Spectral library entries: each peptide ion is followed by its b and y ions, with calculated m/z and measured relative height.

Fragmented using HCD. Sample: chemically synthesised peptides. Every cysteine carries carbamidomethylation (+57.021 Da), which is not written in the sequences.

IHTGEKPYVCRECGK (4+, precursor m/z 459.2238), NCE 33
147.1128 4.0 y1+; 204.1343 5.0 y2+; 251.1503 39.0 b2+; 352.1979 5.0 b3+;
364.1649 6.0 y3+; 390.1794 38.0 y9+++; 405.1733 5.0 y6++; 409.2194 2.0 b4+;
432.8778 2.0 y10+++; 454.7075 22.0 y7++; 493.2075 2.0 y4+; 494.8991 9.0 y12+++;
513.2744 1.0 b9++; 528.5817 36.0 y13+++; 536.2391 42.0 y8++; 538.2620 7.0 b5+;
563.2608 3.0 b14+++; 574.2680 15.0 y14+++; 584.7655 100.0 y9++; 648.8130 10.0 y10++;
649.3086 9.0 y5+; 666.3569 1.0 b6+; 713.3343 2.0 y11++; 741.8450 9.0 y12++;
792.3689 6.0 y13++; 809.3393 13.0 y6+; 908.4077 15.0 y7+; 1071.4711 9.0 y8+;
1168.5238 8.0 y9+

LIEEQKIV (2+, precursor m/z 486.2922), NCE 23
118.0863 19.0 y1+; 227.1754 45.0 b2+; 231.1703 6.0 y2+; 356.2180 7.0 b3+;
359.2653 5.0 y3+; 371.2107 5.0 b6++; 427.7527 7.0 b7++; 429.7502 4.0 y7++;
485.2606 2.0 b4+; 487.3239 5.0 y4+; 613.3192 5.0 b5+; 616.3665 10.0 y5+;
741.4141 22.0 b6+; 745.4091 100.0 y6+; 854.4982 22.0 b7+; 858.4931 10.0 y7+

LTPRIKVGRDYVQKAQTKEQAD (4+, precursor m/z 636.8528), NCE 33
134.0448 63.6 y1+; 205.0819 36.4 y2+; 215.1390 30.3 b2+; 333.1405 6.1 y3+;
445.7143 6.1 y8++; 509.7618 9.1 y9++; 511.3351 6.1 b9++; 552.3299 21.2 b14+++;
568.8486 15.1 b10++; 576.0089 48.5 b15+++; 590.2780 12.1 y5+; 618.6951 15.1 b16+++;
650.3802 12.1 b11++; 652.3777 12.1 b17+++; 691.3257 30.3 y6+; 695.0760 18.2 b18+++;
699.9144 48.5 b12++; 738.0902 21.2 b19+++; 763.9437 100.0 b13++; 777.4240 12.1 y20+++;
780.7764 24.2 b20+++; 804.4554 15.1 b21+++; 811.1066 6.1 y21+++; 819.3843 24.2 y7+;
827.9912 45.5 b14++; 863.5098 12.1 b15++; 890.4214 27.3 y8+

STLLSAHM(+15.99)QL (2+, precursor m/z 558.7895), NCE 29
132.1019 12.0 y1+; 189.0870 37.0 b2+; 302.1711 29.0 b3+; 407.1959 12.0 y3+;
408.2076 4.0 y7++; 415.2551 7.0 b4+; 464.7497 5.0 y8++; 502.2871 5.0 b5+;
544.2548 24.0 y4+; 615.2919 16.0 y5+; 702.3239 100.0 y6+; 710.3832 4.0 b7+;
815.4080 68.0 y7+; 857.4186 4.0 b8+; 928.4921 33.0 y8+; 985.4772 9.0 b9+

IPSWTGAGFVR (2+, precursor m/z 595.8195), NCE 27
175.1190 4.0 y1+; 211.1441 9.0 b2+; 298.1761 4.0 b3+; 447.2350 2.0 y8++;
478.2773 5.0 y4+; 484.2554 4.0 b4+; 539.2775 100.0 y10++; 549.3143 3.0 y5+;
585.3031 3.0 b5+; 606.3358 20.0 y6+; 707.3835 25.0 y7+; 893.4628 14.0 y8+;
980.4948 29.0 y9+; 1077.5476 8.0 y10+